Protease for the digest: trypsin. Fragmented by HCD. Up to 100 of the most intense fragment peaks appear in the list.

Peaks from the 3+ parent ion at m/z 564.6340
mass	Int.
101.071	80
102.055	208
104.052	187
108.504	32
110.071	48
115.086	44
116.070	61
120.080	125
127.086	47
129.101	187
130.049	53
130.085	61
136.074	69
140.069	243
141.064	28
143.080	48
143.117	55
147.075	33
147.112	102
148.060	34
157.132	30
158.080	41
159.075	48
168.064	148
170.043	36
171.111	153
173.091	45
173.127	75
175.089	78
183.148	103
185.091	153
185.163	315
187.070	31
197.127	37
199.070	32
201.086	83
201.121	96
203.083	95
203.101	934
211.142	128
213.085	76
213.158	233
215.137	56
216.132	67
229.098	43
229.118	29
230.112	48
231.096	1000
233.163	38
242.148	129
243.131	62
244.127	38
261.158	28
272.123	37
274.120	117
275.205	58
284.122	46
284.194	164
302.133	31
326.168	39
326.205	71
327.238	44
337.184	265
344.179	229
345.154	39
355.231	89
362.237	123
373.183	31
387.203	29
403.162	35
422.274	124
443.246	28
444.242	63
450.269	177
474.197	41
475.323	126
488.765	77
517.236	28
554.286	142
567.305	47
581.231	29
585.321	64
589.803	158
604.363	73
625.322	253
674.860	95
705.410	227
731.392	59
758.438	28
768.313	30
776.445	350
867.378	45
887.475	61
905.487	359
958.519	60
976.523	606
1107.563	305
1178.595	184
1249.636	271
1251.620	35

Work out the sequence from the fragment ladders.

Precursor m/z = 564.6340, charge = 3+, neutral mass = 1690.880 Da.

The y series is read from the C-terminus and starts from water plus a proton (19.018):
y1 147.112: +128.094 = K
y2 275.205: +128.093 = K
y3 362.237: +87.032 = S
y4 475.323: +113.086 = L/I
y5 604.363: +129.040 = E
y6 705.410: +101.047 = T
y7 776.445: +71.035 = A
y8 905.487: +129.042 = E
y9 976.523: +71.036 = A
y10 1107.563: +131.040 = M
y11 1178.595: +71.032 = A
y12 1249.636: +71.041 = A
Subtracting the last y ion from MH+: 442.25 = an unresolved gap

b series, read from the N-terminus, starting from a proton (1.007):
b2 231.096: +230.089 = tentatively E + T, order unknown
b3 344.179: +113.083 = L/I
b4 443.246: +99.067 = V
b6 585.321: +142.075 = a mass that would fit A + A

From these steps alone: <230.089>LVAAMAEATELSKK. Any L could be I.

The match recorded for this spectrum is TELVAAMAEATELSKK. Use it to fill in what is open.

230.089 Da is TE, whose residues add up to 230.090.
Total: 1690.881 Da calculated, 1690.880 Da from the precursor.

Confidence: 99%
Fragment ions:
- 147.112: y1
- 275.205: y2
- 362.237: y3
- 475.323: y4
- 604.363: y5
- 705.410: y6
- 776.445: y7
- 905.487: y8
- 976.523: y9
- 488.765: y9^2+
- 1107.563: y10
- 554.286: y10^2+
- 1178.595: y11
- 589.803: y11^2+
- 1249.636: y12
- 625.322: y12^2+
- 674.860: y13^2+
- 731.392: y14^2+
- 231.096: b2
- 344.179: b3
- 443.246: b4
- 585.321: b6
- 129.101: y1-H2O
- 130.085: y1-NH3
- 758.438: y7-H2O
- 887.475: y8-H2O
- 444.242: y8-H2O^2+
- 958.519: y9-H2O
- 213.085: b2-H2O
- 326.168: b3-H2O
- 567.305: b6-H2O
- 203.101: a2
- 115.086: int. AA-CO
- 143.080: int. AA
- 143.117: int. VA-CO
- 171.111: int. VA
- 173.091: int. AT
- 173.127: int. LS-CO
- 175.089: int. AM-CO
- 185.163: int. LV-CO
- 201.086: int. AE
- 201.121: int. LS
- 203.083: int. AM
- 213.158: int. LV
- 215.137: int. EL-CO
- 216.132: int. SK
- 242.148: int. VAA
- 243.131: int. EL
- 272.123: int. AEA
- 274.120: int. AAM
- 284.122: int. EAT-H2O
- 284.194: int. LVA
- 302.133: int. EAT
- 345.154: int. AAMA
- 355.231: int. LVAA
- 403.162: int. AMAE
- 102.055: imm. E
- 104.052: imm. M